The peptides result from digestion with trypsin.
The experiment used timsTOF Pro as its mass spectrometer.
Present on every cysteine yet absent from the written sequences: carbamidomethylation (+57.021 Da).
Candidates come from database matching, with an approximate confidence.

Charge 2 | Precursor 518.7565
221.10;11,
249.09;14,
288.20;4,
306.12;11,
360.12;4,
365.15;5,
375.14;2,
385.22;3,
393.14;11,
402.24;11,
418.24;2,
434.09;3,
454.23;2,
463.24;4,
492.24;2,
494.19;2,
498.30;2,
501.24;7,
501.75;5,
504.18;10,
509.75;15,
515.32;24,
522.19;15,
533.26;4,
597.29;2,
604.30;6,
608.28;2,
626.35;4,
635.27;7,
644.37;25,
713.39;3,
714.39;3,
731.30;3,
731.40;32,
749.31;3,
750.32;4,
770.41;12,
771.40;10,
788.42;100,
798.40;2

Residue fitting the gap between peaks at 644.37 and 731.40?
They sit 87.03 apart, and that matches serine (S) (residue mass 87.03).

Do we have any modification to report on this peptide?
Yes, cyclisation to pyroglutamate on the N-terminus.

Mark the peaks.
| m/z | ion |
|---|---|
| 288.20 | y2 |
| 402.24 | y3 |
| 515.32 | y4 |
| 644.37 | y5 |
| 731.40 | y6 |
| 788.42 | y7 |
| 463.24 | y8++ |
| 249.09 | b2 |
| 306.12 | b3 |
| 393.14 | b4 |
| 522.19 | b5 |
| 635.27 | b6 |
| 749.31 | b7 |
| 385.22 | y3-NH3 |
| 498.30 | y4-NH3 |
| 626.35 | y5-H2O |
| 713.39 | y6-H2O |
| 770.41 | y7-H2O |
| 771.40 | y7-NH3 |
| 454.23 | y8-H2O++ |
| 375.14 | b4-H2O |
| 504.18 | b5-H2O |
| 731.30 | b7-H2O |
| 221.10 | a2 |
| 365.15 | a4 |
| 494.19 | a5 |
| 509.75 | precursor-H2O++ |

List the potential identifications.
[Glu->pyro-Glu]-EHGSELNLR, 0.90